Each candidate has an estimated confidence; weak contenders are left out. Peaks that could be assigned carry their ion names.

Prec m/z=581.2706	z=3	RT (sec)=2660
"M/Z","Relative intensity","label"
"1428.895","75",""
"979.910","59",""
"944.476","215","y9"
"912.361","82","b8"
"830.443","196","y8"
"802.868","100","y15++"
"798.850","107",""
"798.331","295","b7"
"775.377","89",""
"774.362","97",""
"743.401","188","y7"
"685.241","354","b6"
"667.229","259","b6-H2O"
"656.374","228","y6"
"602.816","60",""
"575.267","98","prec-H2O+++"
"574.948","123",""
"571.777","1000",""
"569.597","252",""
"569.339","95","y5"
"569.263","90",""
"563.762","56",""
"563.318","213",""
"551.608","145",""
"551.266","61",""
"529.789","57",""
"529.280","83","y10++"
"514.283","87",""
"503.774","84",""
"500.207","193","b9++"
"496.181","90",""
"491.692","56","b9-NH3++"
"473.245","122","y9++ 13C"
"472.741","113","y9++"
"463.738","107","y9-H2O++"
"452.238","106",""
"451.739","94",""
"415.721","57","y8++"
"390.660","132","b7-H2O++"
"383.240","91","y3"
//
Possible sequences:
#1 HDDESTINSSSSVVHK (99%)
Modified residues: none
Calculated monoisotopic mass: 1740.7915 Da
Mass error: -0.9 ppm
Backbone bonds with an ion: 8 of 15
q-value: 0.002
Taxon: Homo sapiens
Residues whose order the peaks leave open: D2-T6, S12-V13, V14-K16

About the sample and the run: Taxon: Homo sapiens. Cell lysis, HLA class I capture with W6/32 or HLA-DR capture with L243 on Protein A Sepharose, acetic acid elution, MWCO filtration, C18 StageTip desalting; nanoLC-MS/MS on in-house C18 columns, Orbitrap Elite (patients) or Fusion Lumos (cell lines). Sample details: material: peripheral blood mononuclear cells; clinical group: acute myeloid leukemia; extract: HLA-bound peptides (immunoprecipitation). These are peptides measured without any protease digest. Frag. method: CID.